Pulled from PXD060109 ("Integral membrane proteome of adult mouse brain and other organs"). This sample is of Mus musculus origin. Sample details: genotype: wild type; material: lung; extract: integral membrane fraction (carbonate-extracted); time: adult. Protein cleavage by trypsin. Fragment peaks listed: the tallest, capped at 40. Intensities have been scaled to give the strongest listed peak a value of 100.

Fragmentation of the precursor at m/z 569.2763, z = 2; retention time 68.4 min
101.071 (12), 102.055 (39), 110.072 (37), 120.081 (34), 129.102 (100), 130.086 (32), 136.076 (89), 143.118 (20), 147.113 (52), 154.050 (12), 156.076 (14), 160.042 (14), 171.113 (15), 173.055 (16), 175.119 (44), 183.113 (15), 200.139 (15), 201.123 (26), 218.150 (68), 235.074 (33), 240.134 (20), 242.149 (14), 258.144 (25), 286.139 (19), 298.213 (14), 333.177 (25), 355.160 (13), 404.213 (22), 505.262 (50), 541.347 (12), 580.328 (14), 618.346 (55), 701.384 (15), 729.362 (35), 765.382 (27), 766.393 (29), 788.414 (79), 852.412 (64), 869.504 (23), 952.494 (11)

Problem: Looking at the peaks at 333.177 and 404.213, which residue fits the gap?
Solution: The separation is 71.036, consistent with alanine (A) at residue mass 71.037.

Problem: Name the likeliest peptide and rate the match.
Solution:
1) DGISM(+15.99)LTADAK (prob. 99%)

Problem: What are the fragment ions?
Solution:
mz,ion
147.11,y1 +K
218.15,y2 +A
333.18,y3 +D
404.21,y4 +A
505.26,y5 +T
618.35,y6 +L
765.38,y7 +M(+15.99)
852.41,y8 +S
173.06,b2 +DG
286.14,b3 +I
129.10,y1-H2O
130.09,y1-NH3
200.14,y2-H2O
201.12,y2-NH3
701.38,y7-CH4SO
788.41,y8-CH4SO
355.16,b4-H2O
258.14,a3

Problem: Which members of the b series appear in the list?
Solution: b2 and b3.